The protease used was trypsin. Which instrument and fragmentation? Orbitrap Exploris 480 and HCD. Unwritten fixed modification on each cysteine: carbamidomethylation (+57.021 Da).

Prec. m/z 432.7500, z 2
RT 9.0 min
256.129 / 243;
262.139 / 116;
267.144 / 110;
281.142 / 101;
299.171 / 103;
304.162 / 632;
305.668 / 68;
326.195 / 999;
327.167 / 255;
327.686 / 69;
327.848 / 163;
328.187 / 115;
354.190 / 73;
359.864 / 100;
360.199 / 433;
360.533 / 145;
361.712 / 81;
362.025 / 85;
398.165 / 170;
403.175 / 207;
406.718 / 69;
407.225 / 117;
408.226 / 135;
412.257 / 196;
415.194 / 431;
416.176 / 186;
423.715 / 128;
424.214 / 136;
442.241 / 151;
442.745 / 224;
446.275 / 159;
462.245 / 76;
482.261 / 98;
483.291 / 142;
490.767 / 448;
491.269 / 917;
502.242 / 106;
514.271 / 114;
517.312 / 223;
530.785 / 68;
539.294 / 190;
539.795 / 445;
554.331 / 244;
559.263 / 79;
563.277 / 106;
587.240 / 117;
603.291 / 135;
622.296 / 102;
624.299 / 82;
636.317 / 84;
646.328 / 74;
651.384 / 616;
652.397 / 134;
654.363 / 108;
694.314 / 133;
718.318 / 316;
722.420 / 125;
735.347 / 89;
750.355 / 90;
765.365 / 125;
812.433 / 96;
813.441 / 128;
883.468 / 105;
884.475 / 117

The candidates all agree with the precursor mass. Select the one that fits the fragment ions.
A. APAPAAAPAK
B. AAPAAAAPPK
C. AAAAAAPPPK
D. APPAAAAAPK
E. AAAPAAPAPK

Result: E, AAAPAAPAPK.

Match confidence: firm
Assignments:
412.257: y4
483.291: y5
554.331: y6
651.384: y7
326.195: y7++
722.420: y8
361.712: y8++